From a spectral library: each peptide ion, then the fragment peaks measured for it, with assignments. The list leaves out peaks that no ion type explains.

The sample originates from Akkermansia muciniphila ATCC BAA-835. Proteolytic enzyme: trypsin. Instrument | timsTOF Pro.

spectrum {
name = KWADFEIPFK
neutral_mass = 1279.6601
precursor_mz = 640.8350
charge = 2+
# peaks
294.180, 1.3 y2
298.153, 1.8 b2-17
315.181, 1.4 b2
391.233, 15.7 y3
463.181, 2.5 int. ADFE
501.244, 2.3 b4
504.317, 3.0 y4
633.357, 1.6 y5
648.311, 1.2 b5
777.355, 4.3 b6
780.425, 2.5 y6
862.443, 1.9 a7
873.410, 1.3 b7-17
890.438, 7.8 b7
895.451, 2.9 y7
966.490, 8.8 y8
1135.547, 1.7 y9-17
1152.565, 4.2 y9
1280.663, 100.0 parent
}
P(correct): 99%

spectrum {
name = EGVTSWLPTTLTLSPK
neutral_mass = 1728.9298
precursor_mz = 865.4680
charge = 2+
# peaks
244.167, 2.0 y2
286.138, 9.9 b3
331.196, 8.4 y3
369.175, 16.8 b4-18
387.186, 7.4 b4
444.281, 2.1 y4
456.206, 14.1 b5-18
474.215, 14.7 b5
479.286, 4.7 y9^2
488.250, 2.5 int. TSWL
545.332, 15.5 y5
632.303, 12.7 a6
642.289, 27.3 b6-18
660.295, 20.5 b6
714.399, 4.8 y13-17^2
722.911, 3.7 y13^2
745.385, 17.3 a7
755.368, 31.9 b7-18
773.378, 66.1 b7
957.555, 83.3 y9
1070.647, 18.8 y10
1167.591, 2.0 b11-18
1444.827, 1.7 y13
1729.927, 100.0 parent
}
P(correct): 99%